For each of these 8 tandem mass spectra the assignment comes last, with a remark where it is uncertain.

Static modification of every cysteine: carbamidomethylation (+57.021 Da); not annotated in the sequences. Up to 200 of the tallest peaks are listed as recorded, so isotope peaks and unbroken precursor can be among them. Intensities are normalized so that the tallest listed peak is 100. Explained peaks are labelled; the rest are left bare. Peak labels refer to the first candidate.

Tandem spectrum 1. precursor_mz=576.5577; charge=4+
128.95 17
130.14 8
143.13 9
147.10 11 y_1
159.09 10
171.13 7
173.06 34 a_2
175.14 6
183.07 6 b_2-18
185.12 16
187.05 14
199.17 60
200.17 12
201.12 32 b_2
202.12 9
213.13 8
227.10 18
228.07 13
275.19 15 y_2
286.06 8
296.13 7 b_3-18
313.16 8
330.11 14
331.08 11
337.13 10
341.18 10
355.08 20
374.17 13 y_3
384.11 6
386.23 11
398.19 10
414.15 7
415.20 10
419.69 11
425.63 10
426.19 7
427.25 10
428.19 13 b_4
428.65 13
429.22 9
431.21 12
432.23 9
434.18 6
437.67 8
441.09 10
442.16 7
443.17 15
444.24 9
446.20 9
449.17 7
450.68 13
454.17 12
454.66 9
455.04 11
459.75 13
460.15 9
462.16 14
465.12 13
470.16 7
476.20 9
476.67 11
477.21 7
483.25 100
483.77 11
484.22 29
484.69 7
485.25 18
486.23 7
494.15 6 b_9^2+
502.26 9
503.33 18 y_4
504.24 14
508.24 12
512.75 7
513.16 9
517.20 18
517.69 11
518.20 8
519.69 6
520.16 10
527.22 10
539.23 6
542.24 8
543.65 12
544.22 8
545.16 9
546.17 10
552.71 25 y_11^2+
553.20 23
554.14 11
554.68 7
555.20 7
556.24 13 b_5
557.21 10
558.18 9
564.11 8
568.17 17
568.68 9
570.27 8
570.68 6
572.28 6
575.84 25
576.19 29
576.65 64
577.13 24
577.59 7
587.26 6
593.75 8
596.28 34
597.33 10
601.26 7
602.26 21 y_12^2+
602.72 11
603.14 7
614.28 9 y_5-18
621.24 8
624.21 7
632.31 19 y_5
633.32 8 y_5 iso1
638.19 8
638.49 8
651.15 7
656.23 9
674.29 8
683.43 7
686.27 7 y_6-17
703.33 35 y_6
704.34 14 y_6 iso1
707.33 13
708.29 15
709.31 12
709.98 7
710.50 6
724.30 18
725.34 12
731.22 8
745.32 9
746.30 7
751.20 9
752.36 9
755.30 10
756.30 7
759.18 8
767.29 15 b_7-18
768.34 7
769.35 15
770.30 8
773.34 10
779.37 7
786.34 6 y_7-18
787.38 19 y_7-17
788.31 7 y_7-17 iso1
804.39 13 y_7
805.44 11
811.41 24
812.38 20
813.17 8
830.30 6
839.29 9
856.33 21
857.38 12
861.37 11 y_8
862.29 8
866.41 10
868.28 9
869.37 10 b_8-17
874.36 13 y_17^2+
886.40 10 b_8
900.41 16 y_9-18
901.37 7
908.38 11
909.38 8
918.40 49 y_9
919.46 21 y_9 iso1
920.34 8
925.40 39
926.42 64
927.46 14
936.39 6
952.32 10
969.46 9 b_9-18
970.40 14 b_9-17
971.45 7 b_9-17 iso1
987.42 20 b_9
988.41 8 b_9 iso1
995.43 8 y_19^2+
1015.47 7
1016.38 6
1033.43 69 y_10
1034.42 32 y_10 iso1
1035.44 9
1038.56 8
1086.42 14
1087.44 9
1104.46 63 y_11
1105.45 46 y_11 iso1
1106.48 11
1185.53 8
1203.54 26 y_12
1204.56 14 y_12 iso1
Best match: ISINKDNTTIVADGGTAEEVKK [near certain, 99%]

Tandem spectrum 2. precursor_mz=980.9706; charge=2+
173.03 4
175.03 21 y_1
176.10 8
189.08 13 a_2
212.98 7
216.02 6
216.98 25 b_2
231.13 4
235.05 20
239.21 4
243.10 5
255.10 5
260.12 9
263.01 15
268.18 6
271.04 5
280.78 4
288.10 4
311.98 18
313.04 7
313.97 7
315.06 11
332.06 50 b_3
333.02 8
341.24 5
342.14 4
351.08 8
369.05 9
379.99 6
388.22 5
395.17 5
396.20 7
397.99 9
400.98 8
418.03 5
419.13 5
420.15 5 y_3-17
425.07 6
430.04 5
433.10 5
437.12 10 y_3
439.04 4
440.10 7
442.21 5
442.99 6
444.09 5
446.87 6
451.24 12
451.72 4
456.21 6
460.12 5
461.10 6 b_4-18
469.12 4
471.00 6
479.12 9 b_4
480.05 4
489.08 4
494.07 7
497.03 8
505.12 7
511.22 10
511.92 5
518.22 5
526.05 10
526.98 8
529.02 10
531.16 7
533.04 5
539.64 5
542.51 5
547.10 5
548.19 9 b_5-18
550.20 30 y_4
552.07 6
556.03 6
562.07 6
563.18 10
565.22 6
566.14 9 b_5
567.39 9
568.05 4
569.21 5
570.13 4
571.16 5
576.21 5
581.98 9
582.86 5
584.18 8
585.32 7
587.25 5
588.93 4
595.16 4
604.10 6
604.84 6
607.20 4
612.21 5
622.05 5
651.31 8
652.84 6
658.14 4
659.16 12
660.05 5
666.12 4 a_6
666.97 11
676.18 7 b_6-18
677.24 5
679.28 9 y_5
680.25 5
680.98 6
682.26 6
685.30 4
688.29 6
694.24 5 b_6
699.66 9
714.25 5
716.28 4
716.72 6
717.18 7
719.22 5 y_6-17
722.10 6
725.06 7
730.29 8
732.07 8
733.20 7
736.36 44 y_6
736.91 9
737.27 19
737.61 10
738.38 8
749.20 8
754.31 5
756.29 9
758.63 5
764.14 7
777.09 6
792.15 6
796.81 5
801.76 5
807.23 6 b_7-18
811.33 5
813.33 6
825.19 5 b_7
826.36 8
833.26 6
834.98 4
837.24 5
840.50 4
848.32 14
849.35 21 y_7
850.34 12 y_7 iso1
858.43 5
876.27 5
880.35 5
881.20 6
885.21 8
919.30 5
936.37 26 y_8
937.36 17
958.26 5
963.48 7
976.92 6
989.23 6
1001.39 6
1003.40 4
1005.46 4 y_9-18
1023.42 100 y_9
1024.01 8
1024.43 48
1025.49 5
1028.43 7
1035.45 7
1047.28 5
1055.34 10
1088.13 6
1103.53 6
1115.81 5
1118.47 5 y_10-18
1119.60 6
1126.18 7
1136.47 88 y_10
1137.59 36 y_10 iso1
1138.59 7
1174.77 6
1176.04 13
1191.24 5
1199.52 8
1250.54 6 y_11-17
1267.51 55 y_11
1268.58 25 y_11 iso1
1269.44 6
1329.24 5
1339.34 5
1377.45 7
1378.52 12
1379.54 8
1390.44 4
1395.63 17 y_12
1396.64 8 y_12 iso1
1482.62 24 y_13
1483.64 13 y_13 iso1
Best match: SEDFSQMLSSLGELYVR [near certain, 99%]

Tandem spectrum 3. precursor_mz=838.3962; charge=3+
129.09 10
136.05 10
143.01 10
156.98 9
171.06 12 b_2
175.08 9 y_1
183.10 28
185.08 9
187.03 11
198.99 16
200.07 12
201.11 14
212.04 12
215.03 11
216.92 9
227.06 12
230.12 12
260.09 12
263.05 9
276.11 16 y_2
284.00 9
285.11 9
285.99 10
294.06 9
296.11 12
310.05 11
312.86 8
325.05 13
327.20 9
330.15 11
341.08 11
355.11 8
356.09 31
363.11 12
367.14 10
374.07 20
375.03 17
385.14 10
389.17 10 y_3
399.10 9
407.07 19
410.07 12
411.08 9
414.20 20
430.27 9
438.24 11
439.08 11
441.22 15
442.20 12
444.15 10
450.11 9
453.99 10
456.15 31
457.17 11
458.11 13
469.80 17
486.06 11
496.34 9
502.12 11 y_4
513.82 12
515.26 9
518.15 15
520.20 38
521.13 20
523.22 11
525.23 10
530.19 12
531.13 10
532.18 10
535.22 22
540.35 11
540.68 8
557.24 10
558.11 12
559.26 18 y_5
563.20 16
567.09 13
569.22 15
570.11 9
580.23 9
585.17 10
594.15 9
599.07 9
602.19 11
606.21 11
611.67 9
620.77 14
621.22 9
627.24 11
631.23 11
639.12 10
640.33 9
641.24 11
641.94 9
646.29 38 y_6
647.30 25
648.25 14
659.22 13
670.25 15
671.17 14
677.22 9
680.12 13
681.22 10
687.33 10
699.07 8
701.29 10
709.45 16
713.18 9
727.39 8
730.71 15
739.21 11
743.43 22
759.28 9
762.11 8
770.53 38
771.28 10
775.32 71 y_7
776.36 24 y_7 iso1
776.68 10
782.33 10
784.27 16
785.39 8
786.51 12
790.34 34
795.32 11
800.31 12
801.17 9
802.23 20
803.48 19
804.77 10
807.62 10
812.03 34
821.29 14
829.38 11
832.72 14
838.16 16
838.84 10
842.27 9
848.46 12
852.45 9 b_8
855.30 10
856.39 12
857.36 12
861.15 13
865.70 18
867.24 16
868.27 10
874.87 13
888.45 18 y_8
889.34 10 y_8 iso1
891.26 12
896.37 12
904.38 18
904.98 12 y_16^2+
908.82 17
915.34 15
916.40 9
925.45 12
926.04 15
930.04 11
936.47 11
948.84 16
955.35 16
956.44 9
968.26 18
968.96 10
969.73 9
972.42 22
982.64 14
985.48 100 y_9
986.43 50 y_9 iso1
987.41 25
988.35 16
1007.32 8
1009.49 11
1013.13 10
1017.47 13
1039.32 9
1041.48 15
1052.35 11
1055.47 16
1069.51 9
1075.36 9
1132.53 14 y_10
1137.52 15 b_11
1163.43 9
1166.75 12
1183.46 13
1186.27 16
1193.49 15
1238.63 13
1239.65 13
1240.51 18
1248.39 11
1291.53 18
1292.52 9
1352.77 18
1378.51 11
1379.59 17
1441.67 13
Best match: VAGM[Oxidation]MQAFGVEEDM[Oxidation]PIESGLLTR [likely, 75%]; else VAGMM[Oxidation]QAFGVEEDM[Oxidation]PIESGLLTR [long shot, 20%]
The doubt is over which residue is modified.

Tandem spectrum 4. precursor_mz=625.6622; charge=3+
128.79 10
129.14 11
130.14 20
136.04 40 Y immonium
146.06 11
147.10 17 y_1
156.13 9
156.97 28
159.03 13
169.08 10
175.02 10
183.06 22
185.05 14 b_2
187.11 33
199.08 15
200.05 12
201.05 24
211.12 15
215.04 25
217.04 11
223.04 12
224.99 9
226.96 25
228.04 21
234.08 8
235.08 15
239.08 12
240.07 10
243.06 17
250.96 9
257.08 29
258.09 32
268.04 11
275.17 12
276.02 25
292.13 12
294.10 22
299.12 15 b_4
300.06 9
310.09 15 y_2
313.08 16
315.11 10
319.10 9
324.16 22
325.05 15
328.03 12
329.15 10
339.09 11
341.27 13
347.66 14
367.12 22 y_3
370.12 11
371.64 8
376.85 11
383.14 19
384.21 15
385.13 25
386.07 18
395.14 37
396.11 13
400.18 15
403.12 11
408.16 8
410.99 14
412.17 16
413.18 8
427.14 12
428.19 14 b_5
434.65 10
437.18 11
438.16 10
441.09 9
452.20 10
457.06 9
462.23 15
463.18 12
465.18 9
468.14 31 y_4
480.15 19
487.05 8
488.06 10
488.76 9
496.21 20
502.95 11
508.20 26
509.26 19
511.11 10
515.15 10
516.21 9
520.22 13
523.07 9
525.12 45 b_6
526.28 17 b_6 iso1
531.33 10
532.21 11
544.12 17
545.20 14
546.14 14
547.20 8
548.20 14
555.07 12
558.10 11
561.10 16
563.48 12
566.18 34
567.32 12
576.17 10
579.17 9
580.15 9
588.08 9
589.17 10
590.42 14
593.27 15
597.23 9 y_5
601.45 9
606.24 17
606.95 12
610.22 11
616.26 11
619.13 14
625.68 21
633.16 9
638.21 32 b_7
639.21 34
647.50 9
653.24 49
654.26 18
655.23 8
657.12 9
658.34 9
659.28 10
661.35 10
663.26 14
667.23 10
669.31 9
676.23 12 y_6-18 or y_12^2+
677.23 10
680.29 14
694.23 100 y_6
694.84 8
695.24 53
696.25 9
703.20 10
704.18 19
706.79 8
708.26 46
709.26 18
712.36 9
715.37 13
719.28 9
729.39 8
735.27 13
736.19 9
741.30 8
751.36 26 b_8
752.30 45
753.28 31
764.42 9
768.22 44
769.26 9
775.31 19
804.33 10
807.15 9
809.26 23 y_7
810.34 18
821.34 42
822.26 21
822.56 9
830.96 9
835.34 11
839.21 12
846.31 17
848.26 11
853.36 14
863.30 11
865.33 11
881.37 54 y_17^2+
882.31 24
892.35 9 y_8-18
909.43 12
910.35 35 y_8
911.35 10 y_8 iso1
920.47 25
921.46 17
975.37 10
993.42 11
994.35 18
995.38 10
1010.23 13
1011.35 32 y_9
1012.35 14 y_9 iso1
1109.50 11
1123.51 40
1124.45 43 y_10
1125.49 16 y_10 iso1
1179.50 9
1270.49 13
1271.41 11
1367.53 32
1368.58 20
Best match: LAGGEPIILTTDPETGYK [near certain, 99%]

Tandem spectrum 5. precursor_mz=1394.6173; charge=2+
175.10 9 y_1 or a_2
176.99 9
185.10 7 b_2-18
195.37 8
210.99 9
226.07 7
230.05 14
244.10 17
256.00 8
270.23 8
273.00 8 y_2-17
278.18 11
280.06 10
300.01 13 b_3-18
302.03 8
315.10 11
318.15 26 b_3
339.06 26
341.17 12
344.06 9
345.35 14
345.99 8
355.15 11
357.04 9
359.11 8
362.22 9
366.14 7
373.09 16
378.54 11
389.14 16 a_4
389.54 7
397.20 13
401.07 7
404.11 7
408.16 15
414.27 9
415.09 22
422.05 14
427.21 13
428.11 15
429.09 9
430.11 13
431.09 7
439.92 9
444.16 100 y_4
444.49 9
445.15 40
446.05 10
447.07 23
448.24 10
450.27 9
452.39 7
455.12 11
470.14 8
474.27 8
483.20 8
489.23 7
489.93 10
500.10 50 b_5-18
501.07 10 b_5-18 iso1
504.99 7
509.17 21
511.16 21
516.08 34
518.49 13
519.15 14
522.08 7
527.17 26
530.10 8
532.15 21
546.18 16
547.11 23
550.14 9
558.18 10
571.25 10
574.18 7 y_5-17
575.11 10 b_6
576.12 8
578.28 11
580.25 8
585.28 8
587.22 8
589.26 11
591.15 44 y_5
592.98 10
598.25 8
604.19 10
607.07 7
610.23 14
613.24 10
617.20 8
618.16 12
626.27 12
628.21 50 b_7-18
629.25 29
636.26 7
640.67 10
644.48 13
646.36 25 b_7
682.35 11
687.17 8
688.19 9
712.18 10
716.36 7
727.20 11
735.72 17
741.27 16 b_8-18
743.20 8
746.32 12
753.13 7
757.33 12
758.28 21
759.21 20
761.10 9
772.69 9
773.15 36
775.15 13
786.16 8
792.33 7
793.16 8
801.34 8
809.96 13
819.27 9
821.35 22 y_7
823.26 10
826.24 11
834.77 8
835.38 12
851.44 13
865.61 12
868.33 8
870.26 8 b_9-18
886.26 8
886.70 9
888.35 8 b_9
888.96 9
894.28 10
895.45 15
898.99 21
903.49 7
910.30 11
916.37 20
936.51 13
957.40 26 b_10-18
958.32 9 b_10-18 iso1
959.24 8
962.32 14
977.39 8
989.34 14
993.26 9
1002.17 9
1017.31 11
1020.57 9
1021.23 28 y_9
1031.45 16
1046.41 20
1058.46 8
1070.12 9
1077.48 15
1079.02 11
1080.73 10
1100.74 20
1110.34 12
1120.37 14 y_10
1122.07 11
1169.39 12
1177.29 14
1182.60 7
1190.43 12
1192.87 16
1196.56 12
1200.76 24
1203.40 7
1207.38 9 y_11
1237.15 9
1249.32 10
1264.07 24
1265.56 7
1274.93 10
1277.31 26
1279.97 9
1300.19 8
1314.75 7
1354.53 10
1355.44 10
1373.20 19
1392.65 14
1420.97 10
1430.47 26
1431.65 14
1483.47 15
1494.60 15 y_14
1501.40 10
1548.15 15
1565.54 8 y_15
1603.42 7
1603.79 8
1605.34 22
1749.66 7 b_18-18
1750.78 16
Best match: TTDVTGAIESFTADDGSVAEMVM[Oxidation]PGDR [very likely, 85%]; else TTDVTGAIESFTADDGSVAEM[Oxidation]VMPGDR [long shot, 5%]
The doubt is over which residue is modified.

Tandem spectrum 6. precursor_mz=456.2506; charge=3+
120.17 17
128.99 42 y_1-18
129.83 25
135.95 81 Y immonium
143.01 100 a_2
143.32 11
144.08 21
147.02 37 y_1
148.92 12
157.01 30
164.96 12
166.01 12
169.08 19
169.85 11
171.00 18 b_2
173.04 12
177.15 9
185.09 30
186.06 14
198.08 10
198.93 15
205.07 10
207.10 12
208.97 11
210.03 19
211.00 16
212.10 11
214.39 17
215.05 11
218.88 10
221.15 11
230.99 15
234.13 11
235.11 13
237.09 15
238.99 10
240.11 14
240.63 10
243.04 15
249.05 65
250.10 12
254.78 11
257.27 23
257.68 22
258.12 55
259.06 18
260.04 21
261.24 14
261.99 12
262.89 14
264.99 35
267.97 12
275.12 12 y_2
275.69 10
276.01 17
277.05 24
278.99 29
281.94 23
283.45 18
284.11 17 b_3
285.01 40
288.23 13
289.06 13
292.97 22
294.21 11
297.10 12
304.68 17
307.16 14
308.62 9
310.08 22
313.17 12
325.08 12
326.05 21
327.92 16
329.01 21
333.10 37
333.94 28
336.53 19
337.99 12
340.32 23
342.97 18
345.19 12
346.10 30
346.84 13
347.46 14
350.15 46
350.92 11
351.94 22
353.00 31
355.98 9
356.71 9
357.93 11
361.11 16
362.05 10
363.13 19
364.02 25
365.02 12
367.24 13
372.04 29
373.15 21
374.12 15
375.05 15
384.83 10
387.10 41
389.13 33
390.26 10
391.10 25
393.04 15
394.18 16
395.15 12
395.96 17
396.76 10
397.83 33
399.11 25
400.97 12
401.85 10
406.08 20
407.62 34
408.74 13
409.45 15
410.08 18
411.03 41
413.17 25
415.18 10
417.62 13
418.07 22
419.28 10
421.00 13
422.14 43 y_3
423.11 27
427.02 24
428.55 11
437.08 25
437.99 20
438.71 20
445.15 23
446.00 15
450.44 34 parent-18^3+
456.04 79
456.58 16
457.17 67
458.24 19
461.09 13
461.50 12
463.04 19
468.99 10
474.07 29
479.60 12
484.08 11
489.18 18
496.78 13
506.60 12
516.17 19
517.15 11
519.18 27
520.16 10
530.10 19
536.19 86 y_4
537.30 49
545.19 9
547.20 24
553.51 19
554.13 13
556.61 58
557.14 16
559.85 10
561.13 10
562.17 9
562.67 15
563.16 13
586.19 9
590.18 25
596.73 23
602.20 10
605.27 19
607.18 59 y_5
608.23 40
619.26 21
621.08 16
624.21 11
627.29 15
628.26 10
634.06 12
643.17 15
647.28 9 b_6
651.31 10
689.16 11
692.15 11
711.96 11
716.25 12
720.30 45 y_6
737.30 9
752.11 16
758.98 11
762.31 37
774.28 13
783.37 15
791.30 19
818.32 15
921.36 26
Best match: GLLYEAIANFQK [near certain, 99%]

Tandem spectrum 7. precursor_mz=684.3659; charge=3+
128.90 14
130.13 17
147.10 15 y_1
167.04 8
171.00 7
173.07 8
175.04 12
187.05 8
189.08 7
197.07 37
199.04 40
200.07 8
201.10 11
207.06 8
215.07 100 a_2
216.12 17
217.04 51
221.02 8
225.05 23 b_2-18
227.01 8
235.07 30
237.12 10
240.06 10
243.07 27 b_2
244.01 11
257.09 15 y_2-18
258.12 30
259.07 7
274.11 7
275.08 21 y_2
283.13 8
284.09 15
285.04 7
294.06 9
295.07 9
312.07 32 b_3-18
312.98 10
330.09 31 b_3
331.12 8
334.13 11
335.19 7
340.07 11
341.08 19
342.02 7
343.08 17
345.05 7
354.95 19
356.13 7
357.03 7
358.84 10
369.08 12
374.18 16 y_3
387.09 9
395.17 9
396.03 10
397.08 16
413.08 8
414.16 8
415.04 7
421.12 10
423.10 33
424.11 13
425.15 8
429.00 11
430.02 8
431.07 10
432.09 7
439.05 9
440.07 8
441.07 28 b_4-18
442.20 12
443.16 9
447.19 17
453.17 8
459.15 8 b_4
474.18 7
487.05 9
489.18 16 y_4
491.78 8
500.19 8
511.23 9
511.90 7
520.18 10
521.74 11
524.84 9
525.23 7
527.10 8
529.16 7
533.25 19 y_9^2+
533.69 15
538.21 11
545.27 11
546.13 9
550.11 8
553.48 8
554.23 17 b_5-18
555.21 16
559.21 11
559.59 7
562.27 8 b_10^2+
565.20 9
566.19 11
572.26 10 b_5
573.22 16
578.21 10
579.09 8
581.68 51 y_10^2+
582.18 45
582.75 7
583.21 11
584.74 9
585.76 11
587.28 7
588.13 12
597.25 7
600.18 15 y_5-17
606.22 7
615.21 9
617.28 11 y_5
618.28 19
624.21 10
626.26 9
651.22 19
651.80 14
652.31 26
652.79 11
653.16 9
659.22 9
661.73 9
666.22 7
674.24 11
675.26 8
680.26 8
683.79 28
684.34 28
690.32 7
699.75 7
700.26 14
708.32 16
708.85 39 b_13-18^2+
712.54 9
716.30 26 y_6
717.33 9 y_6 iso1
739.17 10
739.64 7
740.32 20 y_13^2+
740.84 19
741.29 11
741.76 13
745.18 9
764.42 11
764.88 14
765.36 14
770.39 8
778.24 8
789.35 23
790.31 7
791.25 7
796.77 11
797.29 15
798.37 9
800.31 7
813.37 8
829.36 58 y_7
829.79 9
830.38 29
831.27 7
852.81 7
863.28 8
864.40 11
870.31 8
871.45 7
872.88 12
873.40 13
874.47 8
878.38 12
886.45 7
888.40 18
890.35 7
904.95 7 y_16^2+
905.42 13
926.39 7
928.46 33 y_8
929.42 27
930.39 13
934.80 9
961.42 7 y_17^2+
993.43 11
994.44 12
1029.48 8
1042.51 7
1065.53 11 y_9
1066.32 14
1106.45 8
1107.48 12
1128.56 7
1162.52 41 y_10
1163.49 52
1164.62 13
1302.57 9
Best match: ELSELLGM[Oxidation]PHVLVQDVQK [near certain, 99%]

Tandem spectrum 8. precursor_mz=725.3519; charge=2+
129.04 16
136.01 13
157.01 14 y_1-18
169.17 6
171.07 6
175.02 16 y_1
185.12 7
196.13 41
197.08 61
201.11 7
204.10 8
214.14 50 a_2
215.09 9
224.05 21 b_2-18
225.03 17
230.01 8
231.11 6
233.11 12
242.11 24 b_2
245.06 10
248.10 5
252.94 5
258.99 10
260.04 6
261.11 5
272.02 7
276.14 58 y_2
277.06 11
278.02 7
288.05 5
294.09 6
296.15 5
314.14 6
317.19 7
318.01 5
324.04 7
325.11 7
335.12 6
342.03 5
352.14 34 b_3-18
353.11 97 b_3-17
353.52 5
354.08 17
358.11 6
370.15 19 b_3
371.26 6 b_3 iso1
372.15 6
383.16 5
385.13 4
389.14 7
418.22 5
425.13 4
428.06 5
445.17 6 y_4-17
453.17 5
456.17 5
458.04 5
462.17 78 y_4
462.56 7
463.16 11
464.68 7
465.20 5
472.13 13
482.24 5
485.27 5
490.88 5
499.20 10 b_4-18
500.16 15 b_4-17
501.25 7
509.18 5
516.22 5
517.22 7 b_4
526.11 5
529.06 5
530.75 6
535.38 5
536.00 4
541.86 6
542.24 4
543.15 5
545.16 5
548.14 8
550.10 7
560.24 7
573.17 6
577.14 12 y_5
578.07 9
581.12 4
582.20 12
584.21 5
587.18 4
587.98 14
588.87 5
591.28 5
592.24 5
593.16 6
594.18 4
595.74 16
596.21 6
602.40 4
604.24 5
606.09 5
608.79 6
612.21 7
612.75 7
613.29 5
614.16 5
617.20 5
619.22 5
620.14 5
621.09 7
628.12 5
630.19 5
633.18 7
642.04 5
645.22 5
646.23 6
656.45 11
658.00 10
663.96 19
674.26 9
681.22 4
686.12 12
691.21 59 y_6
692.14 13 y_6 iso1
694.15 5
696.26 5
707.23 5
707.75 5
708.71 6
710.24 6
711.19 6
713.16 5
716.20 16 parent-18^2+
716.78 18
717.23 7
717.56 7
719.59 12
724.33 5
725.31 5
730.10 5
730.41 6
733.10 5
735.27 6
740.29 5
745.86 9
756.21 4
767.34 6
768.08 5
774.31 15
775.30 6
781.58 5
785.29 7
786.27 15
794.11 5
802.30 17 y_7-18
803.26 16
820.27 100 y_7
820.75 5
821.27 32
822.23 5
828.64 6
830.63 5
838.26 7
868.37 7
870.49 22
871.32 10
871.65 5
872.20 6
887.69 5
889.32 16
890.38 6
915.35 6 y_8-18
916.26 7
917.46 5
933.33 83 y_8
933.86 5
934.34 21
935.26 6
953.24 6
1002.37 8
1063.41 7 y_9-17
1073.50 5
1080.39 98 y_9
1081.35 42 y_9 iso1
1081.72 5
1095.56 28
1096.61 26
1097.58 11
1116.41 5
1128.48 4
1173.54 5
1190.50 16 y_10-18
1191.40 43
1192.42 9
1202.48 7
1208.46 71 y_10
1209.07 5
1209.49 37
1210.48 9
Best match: QIQFLENDGETR [near certain, 99%]

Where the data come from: Sample: Trichodesmium erythraeum IMS101. Recorded for this sample: strain: IMS101. The sample was digested using trypsin. MS used: Orbitrap Fusion. Expect fragment mass errors of up to 0.5 m/z.